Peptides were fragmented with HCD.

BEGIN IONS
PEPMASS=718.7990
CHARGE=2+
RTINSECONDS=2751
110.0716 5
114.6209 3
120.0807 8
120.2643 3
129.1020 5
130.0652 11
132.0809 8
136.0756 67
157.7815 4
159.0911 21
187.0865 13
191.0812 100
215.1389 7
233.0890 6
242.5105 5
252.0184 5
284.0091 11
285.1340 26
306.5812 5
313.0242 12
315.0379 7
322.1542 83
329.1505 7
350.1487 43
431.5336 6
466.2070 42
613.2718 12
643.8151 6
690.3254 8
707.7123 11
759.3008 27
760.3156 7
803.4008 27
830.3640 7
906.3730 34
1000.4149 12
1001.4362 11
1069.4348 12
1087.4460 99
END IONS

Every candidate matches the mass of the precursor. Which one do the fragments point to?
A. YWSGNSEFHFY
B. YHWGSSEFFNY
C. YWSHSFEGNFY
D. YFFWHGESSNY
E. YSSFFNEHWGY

Answer: A

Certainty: 99%
Peaks accounted for:
y9	1087.4460
a2	322.1542
immonium Y	136.0756
b2	350.1487
y3	466.2070
int(FH)	285.1340
immonium W	159.0911
y4	613.2718
y8	1000.4149
y9-18	1069.4348
immonium F	120.0807
y2	329.1505
immonium H	110.0716